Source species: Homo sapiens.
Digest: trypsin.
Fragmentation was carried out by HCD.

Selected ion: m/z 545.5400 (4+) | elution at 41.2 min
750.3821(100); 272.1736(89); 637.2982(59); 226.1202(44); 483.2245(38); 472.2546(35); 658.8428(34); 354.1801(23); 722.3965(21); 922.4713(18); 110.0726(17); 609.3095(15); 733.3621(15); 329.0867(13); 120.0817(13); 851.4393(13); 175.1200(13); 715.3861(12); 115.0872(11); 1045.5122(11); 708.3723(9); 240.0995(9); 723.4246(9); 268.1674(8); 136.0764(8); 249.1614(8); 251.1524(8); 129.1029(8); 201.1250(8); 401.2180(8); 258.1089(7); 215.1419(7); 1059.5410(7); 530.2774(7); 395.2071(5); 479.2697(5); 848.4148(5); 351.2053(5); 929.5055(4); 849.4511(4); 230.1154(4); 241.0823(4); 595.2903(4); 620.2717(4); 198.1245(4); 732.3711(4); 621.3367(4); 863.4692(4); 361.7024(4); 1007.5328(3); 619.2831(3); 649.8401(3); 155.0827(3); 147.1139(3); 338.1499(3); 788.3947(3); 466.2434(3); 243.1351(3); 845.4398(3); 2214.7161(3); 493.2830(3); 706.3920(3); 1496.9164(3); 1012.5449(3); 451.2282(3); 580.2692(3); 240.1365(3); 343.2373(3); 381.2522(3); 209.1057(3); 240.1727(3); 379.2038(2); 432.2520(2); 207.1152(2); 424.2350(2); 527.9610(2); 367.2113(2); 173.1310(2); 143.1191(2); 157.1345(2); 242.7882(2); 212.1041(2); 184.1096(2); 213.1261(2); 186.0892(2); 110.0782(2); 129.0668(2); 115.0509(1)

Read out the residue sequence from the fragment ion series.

The precursor ion (m/z 545.5400, charge 4+) has a neutral mass of 2178.131 Da.

y ions in order from the C-terminus, measured from water plus a proton (19.018):
y1 175.1200: +156.1022 = R
y2 272.1736: +97.0536 = P
y3 401.2180: +129.0444 = E
y4 472.2546: +71.0366 = A
y5 609.3095: +137.0549 = H
y6 722.3965: +113.0870 = L/I
y7 851.4393: +129.0428 = E
y8 922.4713: +71.0320 = A
y9 1059.5410: +137.0697 = H
Intact peptide (MH+) less the final y ion: 1119.60 = a gap (residues unknown)

b ions: N-terminus first, starting mass one proton (1.007):
b2 226.1202: +225.1129 = tentatively P + Q, order unknown
b3 354.1801: +128.0599 = Q
b4 483.2245: +129.0444 = E
b6 637.2982: +154.0737 = tentatively G + P, order unknown
b7 750.3821: +113.0839 = L/I
b8 863.4692: +113.0871 = L/I

The complement of y 1059.5410 lies 257.14 from b 863.4692: tentatively A + W, or E + K, or R + T, order unknown

Partial sequence: <gap 225.1129>QE<gap 154.0737>LL<gap 257.14>HAELHAEPR. L stands for leucine or isoleucine, which have the same mass.

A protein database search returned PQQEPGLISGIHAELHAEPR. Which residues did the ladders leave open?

225.1129 = PQ (calculated 225.111)
154.0737 = PG (calculated 154.074)
257.14 = SGI (calculated 257.138)
Peptide mass: 2178.118 Da (calculated).

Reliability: very high, 99%
Fragment annotation:
b7 750.38
y2 272.17
b6 637.30
b2 226.12
b4 483.22
y4 472.25
y12(2+) 658.84
b3 354.18
y6 722.40
y8 922.47
immonium H 110.07
y5 609.31
b7-NH3 733.36
y7 851.44
y1 175.12
y13(2+) 715.39
int. QE-H2O 240.10
int. PGL 268.17
int. IH 251.15
int. IS 201.13
y3 401.22
int. QE 258.11
int. EL-CO 215.14
y9 1059.54
y9(2+) 530.28
int. SGIH 395.21
int. QE-CO 230.12
b6-NH3 620.27
a2 198.12
b7-H2O 732.37
b8 863.47
y6(2+) 361.70
b6-H2O 619.28
y12-H2O(2+) 649.84
int. PG 155.08
int. HAE 338.15
int. EL 243.14
b16-H2O(2+) 845.44
int. PGLI 381.25
int. HA 209.11
int. IS-CO 173.13